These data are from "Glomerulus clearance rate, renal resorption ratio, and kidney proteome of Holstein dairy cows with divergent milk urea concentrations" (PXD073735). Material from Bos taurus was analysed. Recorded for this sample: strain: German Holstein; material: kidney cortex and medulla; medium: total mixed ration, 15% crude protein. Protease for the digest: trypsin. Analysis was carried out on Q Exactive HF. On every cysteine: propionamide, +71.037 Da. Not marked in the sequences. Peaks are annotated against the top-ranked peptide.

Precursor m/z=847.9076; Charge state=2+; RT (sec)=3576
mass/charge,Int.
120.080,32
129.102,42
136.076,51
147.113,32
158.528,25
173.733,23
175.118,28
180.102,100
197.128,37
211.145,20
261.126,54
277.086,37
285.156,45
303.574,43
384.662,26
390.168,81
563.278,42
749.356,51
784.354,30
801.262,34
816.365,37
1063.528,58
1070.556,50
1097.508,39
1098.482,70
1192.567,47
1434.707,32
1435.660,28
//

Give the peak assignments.
m/z 147.11: y1 +K
m/z 563.28: y4 +CLE
m/z 749.36: y5 +W
m/z 1063.53: y8 +SQV
m/z 1192.57: y9 +E
m/z 1434.71: y11 +EL
m/z 261.13: b2 +LM[+15.9949]
m/z 390.17: b3 +E
m/z 129.10: y1-H2O
m/z 197.13: b2-CH4SO

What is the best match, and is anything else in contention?
1. LM[+15.9949]ELESQVWCLEK (99%)

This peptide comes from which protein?
Ribosome binding protein 1 (RRBP1, F1MDC1), residues 1138 to 1150.

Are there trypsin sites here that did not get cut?
The peptide contains none.

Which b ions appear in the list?
b2 and b3.

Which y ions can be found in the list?
y1, y4, y5, y8, y9 and y11.